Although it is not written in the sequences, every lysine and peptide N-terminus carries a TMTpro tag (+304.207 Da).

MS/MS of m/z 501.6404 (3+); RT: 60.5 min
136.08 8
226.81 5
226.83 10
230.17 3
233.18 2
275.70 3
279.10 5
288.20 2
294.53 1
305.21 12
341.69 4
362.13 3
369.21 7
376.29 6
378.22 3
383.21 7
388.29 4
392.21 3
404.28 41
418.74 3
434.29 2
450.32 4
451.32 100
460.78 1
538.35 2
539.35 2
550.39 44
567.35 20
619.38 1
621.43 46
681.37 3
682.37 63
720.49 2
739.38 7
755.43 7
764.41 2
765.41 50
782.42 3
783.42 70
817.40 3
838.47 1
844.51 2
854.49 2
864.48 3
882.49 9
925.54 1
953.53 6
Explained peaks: 136.08 imm Y | 275.70 y2(2+) | 279.10 YD internal | 305.21 cleaved tag | 376.29 a1 | 404.28 b1 | 434.29 y1-NH3 | 451.32 y1 | 539.35 a2 | 550.39 y2 | 567.35 b2 | 621.43 y3 | 682.37 b3 | 720.49 y4 | 755.43 a4 | 765.41 b4-H2O | 783.42 b4 | 854.49 a5 | 864.48 b5-H2O | 882.49 b5 | 953.53 b6
Peptide: VYDTVAVK
Reliability: very strong
Monoisotopic mass: 1501.9001 Da; Organism: Bdellovibrio bacteriovorus

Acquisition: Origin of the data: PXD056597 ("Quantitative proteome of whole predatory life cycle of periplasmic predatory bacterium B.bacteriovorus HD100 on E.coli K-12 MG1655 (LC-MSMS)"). The sample under study is from Bdellovibrio bacteriovorus HD100. Digestion: trypsin. Instrument: Orbitrap Fusion Lumos.